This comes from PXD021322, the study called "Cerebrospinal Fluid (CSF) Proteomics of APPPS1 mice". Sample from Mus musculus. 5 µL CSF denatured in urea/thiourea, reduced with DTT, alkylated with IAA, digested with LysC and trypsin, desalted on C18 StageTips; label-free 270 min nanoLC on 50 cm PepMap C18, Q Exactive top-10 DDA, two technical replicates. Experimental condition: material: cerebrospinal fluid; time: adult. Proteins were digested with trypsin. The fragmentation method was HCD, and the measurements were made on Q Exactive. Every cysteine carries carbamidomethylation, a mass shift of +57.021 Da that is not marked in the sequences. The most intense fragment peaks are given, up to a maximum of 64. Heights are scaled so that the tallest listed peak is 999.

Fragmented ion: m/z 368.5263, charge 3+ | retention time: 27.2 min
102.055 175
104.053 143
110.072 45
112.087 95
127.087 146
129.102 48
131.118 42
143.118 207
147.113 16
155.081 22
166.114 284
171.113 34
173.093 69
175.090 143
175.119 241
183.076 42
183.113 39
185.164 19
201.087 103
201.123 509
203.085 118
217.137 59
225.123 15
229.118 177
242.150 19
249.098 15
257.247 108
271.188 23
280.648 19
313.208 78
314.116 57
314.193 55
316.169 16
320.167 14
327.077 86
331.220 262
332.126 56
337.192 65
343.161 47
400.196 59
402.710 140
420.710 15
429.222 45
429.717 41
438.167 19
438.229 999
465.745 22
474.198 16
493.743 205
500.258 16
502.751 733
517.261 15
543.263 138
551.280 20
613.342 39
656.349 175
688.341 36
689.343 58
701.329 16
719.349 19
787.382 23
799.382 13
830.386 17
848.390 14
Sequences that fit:
* VEAMLNDRR, probability 99%
Modified residues: none; Error: +1.6 ppm; Bonds covered: 7 of 8; Observed mass: 1102.557 Da; Order taken from the database: N6-D7
What each peak is:
imm(E)	102.055
imm(M)	104.053
imm(R-NH3)	112.087
y2(2+)	166.114
EA-CO internal	173.093
AM-CO internal	175.090
y1	175.119
EA-H2O internal	183.076
EA internal	201.087
a2	201.123
AM internal	203.085
b2	229.118
y4(2+)	280.648
y2-H2O	313.208
EAM-H2O internal	314.116
y2-NH3	314.193
AML internal	316.169
y2	331.220
EAM internal	332.126
y5(2+)	337.192
LND internal	343.161
y6(2+)	402.710
y3-NH3	429.222
y7-NH3(2+)	429.717
y7(2+)	438.229
y8-H2O(2+)	493.743
y8(2+)	502.751
y4-NH3	543.263
y5-NH3	656.349
y6-NH3	787.382